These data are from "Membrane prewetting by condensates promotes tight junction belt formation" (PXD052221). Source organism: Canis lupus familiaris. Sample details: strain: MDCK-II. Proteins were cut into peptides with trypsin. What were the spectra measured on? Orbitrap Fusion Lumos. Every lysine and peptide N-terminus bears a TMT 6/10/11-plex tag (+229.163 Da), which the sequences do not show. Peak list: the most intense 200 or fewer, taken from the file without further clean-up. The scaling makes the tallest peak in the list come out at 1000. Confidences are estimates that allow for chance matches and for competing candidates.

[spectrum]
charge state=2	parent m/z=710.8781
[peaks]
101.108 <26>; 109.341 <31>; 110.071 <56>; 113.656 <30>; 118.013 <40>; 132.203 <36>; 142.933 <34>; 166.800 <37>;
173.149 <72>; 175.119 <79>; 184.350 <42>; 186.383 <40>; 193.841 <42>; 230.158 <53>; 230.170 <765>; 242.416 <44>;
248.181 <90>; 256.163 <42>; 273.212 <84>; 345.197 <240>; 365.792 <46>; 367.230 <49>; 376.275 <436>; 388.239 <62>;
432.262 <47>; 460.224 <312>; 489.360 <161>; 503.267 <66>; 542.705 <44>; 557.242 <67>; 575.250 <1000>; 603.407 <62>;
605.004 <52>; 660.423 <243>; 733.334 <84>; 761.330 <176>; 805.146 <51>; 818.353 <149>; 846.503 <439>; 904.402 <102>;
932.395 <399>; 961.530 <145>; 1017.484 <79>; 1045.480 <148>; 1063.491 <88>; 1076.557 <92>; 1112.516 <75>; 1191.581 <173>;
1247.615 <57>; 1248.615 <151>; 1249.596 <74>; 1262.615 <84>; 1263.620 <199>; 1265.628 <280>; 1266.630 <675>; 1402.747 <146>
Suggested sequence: DDDWGNLK
Confidence: 99%
Molecular formula: C57[13C]8H99N13[15N]2O20 | Precursor error: +1.2 ppm | Explained intensity: 61% | Bond coverage: 7 of 7 | Observed mass: 1419.742 Da | Stretches of unproven order: none
Peak labels: b3 575.250, whole tag 230.170, y5 846.503, y1 376.275, b6 932.395, b2 460.224, y4 660.423, b1 345.197, b4 761.330, y2 489.360, b5 818.353, b7 1045.480, y6 961.530, a6 904.402, y7 1076.557, a4 733.334, a7 1017.484, b3-H2O 557.242, y3 603.407